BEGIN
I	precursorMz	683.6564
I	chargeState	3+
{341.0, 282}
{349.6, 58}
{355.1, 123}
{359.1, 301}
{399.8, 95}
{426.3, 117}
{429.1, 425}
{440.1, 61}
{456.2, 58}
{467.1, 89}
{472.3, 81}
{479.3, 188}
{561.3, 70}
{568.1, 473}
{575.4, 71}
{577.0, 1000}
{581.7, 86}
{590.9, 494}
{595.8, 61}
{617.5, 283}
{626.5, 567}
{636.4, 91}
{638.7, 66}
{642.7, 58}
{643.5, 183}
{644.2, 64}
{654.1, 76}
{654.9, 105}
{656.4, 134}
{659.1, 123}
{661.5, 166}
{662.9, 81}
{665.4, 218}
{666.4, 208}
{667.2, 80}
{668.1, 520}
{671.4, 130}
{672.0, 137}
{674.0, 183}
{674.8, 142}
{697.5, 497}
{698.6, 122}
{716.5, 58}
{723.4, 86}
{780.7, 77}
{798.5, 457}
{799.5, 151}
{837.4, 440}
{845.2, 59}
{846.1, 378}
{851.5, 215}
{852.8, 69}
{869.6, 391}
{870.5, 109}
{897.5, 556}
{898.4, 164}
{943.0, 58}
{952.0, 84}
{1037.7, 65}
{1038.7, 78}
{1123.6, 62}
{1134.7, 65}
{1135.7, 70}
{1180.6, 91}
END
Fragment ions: 359.1 = y3 | 472.3 = y4 | 697.5 = y6 | 798.5 = y7 | 399.8 = y7++ | 869.6 = y8 | 577.0 = y10++ | 636.4 = b6 | 723.4 = b7 | 897.5 = b8 | 1180.6 = b10 | 590.9 = b10++ | 626.5 = b11++ | 846.1 = b15++ | 851.5 = y8-H2O | 1037.7 = y9-H2O | 1038.7 = y9-NH3 | 1134.7 = y10-H2O | 1135.7 = y10-NH3 | 654.9 = y11-H2O++ | 617.5 = b11-H2O++ | 668.1 = b12-H2O++ | 716.5 = b13-H2O++ | 943.0 = b17-H2O++ | 952.0 = b17++ or y17-H2O++ | 698.6 = y6 isotope | 799.5 = y7 isotope | 870.5 = y8 isotope | 898.4 = b8 isotope
Assignment: KGSMTMSC(+71.04)PWATPQLPDK [80%]; alternatively other [20%]
Observed mass: 2047.947 Da

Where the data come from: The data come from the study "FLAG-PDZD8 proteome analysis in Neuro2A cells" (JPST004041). Source organism: Mus musculus. The sample: strain: Neuro2A; material: cells; extract: anti-FLAG immunoprecipitate, SDS-PAGE. Proteins were subjected to digestion with trypsin. The instrument in this experiment was LTQ Orbitrap. MS2 resolution: low (0.5 m/z tolerance).